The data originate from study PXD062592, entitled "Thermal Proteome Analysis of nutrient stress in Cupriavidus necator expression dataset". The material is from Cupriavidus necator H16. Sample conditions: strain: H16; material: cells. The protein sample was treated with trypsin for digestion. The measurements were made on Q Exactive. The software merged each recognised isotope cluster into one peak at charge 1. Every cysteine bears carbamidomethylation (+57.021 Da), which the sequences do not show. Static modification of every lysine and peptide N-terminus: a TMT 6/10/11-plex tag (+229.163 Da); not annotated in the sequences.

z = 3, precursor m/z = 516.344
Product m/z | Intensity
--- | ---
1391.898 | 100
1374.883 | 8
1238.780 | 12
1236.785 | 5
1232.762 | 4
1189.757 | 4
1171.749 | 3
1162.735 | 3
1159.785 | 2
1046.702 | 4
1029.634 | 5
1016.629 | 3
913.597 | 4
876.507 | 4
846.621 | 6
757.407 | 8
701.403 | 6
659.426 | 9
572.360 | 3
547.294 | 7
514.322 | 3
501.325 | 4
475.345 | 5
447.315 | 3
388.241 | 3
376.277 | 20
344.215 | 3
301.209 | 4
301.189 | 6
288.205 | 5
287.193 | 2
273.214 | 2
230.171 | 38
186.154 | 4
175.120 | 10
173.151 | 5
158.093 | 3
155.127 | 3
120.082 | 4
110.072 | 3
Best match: GTLAELKK - secure
Share of listed intensity explained: 28%; Protein match: Efflux pump membrane transporter (acrB6, Q0K6E6); Position in protein: 312-319; Species: Cupriavidus necator
Fragment ions:
ion	m/z
tag ion	230.171
b1	287.193
y1	376.277
b2	388.241
b3	501.325
b4	572.360
b5	701.403
y3	846.621
y5	1046.702
y6	1159.785
b7	1171.749